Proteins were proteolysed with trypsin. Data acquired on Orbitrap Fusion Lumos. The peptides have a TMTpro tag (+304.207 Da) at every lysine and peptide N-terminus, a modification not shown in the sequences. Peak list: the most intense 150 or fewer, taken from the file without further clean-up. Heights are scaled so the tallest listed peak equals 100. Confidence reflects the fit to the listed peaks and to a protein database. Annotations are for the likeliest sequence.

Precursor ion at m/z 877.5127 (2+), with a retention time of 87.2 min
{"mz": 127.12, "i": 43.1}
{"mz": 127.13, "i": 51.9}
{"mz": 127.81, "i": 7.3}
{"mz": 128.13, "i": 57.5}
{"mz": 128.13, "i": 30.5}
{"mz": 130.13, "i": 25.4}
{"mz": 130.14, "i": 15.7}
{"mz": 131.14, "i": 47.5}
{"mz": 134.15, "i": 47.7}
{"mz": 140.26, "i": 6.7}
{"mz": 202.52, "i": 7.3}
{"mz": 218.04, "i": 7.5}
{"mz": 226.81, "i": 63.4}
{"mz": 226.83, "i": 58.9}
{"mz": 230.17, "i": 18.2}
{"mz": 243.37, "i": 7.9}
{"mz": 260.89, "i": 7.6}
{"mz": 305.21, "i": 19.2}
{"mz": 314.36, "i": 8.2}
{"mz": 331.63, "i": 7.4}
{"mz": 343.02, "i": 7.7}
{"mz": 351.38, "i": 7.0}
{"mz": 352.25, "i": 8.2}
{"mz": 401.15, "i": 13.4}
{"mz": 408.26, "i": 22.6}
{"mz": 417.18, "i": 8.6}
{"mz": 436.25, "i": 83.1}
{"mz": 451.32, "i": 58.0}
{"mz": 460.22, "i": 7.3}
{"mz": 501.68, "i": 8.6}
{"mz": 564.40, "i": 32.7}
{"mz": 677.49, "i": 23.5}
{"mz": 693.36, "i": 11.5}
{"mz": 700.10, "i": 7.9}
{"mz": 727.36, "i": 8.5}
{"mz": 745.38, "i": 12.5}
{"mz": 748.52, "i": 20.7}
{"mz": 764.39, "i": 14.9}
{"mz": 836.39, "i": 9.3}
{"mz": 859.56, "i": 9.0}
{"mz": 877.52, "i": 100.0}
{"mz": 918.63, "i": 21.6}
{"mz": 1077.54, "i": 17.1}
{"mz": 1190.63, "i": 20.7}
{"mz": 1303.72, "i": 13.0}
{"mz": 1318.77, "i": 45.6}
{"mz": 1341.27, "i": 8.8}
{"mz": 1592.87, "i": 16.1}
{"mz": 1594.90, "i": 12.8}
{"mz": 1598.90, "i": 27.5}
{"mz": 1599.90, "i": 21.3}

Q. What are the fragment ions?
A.
127.12,reporter ion
127.13,reporter ion
128.13,reporter ion
128.13,reporter ion
130.13,reporter ion
130.14,reporter ion
131.14,reporter ion
134.15,reporter ion
305.21,tag ion
401.15,int PGMD
408.26,a1
417.18,int MDGL
436.25,b1
451.32,y1
564.40,y2
677.49,y3
748.52,y4
836.39,b5
877.52,precursor(2+)
918.63,y6
1077.54,b8
1190.63,b9
1303.72,b10
1318.77,y10

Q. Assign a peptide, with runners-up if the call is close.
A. MPGMDGLALLK
Certainty: high, 99%

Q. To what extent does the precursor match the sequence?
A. Calculated m/z: 877.5136; error: -1.1 ppm.

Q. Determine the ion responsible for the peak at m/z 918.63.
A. That peak, m/z 918.63, is y6: the last 6 residues (GLALLK), charge 1+.

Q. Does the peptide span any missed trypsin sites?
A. Zero.